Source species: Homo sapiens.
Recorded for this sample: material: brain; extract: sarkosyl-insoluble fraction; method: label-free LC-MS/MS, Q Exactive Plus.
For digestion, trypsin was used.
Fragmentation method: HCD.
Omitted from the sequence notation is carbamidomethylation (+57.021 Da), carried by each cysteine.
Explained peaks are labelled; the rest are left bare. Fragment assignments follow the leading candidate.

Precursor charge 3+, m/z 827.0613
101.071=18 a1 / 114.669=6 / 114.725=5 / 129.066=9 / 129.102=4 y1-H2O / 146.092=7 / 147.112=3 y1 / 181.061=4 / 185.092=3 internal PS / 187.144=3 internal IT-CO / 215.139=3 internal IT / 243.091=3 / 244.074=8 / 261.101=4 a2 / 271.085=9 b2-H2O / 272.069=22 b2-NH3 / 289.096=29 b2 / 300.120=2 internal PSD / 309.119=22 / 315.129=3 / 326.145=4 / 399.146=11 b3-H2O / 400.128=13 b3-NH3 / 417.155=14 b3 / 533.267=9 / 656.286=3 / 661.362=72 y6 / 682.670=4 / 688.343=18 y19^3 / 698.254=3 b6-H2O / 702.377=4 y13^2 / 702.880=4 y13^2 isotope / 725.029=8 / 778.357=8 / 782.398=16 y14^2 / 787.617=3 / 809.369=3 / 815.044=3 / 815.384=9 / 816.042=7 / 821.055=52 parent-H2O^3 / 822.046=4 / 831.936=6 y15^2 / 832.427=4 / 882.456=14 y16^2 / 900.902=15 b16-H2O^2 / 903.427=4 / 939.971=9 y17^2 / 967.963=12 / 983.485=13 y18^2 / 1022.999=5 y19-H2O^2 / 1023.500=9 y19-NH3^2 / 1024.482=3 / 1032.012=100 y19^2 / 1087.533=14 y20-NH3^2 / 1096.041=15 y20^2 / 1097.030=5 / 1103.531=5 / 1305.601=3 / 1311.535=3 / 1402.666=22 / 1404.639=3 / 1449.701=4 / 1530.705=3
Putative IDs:
- QCQPSDTVCASVRITDPSSSRK | fairly high, 90%
Modified residues: only the fixed ones; Molecular formula: C98H167N33O38S2; Calculated monoisotopic mass: 2478.1591 Da; Intensity explained: 72%; Source protein: Lymphocyte antigen 6H (LY6H, O94772); Residues: 44-65; Taxon: Homo sapiens; Observed mass: 2478.162 Da; Residues the ladder does not order: Q1-C2, A10-D16, P17-R21